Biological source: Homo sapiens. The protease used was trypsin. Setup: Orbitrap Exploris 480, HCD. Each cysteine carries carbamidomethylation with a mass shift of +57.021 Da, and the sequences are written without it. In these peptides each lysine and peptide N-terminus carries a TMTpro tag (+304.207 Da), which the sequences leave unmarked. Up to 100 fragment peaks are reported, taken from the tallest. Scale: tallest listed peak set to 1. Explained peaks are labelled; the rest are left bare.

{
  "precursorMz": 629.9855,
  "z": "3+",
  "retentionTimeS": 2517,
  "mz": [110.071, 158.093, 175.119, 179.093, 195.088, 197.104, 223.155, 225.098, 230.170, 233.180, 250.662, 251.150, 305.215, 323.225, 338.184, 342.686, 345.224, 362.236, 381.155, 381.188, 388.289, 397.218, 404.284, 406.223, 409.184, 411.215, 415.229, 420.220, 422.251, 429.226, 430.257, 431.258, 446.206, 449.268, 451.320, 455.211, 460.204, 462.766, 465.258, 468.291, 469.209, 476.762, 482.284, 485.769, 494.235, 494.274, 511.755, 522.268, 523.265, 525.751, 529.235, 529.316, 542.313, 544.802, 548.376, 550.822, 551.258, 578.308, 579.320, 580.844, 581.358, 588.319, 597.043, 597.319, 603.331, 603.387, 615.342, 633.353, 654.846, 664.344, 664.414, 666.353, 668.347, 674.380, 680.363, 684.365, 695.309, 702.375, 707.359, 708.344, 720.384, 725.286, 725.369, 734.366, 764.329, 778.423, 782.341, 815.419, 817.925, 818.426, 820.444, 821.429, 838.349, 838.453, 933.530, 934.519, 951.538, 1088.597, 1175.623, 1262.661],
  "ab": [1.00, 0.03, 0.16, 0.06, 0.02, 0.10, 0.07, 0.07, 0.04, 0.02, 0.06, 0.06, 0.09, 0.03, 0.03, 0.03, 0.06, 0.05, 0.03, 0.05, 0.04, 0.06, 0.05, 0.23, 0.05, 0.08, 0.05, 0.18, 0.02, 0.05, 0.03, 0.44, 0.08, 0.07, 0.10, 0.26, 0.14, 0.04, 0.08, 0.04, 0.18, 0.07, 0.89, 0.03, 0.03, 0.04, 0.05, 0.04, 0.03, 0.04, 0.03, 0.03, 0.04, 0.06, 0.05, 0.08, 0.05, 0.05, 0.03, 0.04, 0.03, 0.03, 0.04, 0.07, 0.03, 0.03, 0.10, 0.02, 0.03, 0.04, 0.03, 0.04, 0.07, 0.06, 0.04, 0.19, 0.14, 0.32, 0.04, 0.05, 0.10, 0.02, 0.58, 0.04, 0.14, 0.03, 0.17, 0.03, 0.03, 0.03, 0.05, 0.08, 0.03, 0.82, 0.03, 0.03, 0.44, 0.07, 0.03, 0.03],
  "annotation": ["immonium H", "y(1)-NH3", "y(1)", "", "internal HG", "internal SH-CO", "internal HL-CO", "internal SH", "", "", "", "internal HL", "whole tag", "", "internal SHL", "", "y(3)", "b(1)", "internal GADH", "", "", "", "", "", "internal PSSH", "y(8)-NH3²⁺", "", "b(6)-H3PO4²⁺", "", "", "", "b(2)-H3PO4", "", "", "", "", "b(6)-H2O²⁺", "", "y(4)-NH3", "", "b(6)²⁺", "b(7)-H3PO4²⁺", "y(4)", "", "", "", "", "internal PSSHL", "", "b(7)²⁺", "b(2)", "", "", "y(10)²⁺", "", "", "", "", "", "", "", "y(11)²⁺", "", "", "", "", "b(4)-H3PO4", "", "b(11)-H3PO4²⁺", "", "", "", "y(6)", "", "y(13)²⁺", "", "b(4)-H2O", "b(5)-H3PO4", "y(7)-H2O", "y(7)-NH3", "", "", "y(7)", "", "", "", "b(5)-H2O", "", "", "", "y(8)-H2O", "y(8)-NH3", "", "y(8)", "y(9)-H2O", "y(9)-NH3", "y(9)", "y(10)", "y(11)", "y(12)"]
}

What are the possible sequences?
GS(ph)PSSHLLGADHGLR
Chance of being right: 99%

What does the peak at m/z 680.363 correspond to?
m/z: 680.363 | Ion: y(13)²⁺ | Description: the last 13 residues (PSSHLLGADHGLR), charge 2+

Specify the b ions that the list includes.
b1, b2, b6 and b7.

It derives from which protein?
Pre-mRNA-processing factor 40 homolog B (PRPF40B, Q6NWY9), residues 763 to 777.